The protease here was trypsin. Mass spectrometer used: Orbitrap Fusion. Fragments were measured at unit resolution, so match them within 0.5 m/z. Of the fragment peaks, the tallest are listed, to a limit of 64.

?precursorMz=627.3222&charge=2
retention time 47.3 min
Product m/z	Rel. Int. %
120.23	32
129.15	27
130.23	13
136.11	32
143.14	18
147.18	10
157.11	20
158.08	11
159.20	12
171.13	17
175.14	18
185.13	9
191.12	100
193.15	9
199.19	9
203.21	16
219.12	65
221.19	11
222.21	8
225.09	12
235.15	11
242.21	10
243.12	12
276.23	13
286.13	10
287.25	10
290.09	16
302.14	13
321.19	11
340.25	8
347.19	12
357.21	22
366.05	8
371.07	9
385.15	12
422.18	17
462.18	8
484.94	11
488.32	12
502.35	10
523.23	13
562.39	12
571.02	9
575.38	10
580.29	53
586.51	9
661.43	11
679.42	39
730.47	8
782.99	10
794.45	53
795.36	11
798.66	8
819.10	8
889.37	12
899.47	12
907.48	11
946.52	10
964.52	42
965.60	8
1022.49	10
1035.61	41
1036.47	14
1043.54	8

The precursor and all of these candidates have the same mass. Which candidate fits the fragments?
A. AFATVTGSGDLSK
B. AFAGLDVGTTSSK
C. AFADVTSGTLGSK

Final answer: B, AFAGLDVGTTSSK. Series b and y, matched ions: 8 for A, 15 for B and 6 for C.

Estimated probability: 0.99
Marked peaks:
mz,ion
147.18,y1
321.19,y3
422.18,y4
523.23,y5
580.29,y6
679.42,y7
340.25,y7++
794.45,y8
907.48,y9
964.52,y10
1035.61,y11
219.12,b2
290.09,b3
347.19,b4
575.38,b6
129.15,y1-H2O
946.52,y10-H2O
191.12,a2
120.23,imm F
795.36,y8 isotope
965.60,y10 isotope
1036.47,y11 isotope